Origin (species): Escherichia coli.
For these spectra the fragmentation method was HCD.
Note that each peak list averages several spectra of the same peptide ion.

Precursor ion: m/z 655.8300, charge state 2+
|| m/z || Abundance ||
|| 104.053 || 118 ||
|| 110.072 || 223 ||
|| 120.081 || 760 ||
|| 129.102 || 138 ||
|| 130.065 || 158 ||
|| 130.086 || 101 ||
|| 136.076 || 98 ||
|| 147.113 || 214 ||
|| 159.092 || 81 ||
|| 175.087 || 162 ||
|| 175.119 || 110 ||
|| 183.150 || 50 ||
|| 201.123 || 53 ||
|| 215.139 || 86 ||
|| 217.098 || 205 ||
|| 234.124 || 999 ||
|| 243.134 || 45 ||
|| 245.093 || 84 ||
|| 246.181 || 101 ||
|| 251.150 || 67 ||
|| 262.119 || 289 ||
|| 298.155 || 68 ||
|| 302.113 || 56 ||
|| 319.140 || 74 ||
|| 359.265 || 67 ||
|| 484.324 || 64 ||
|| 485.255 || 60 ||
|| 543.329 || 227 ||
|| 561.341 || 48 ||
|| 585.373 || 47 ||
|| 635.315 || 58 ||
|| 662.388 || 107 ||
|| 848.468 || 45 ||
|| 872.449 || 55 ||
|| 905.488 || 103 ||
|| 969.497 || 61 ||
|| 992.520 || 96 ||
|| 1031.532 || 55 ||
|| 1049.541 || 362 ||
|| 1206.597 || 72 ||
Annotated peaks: {"147.113": "y1 +K", "246.181": "y2 +V", "359.265": "y3 +L", "561.341": "y4 +W[+15.9949]", "662.388": "y5 +T", "848.468": "y6 +W", "905.488": "y7 +G", "992.520": "y8 +S", "1049.541": "y9 +G", "262.119": "b2 +NF", "319.140": "b3 +G", "129.102": "y1-18", "130.086": "y1-17", "543.329": "y4-18", "1031.532": "y9-18", "245.093": "b2-17", "302.113": "b3-17", "234.124": "a2", "120.081": "imm. F", "159.092": "imm. W"}
ID: NFGSGWTW[+15.9949]LVK
ID confidence: 0.99
Modifications: oxidation on W8
Monoisotopic mass: 1309.6455 Da
Matched intensity: 68%
Cleavages seen: 9 of 10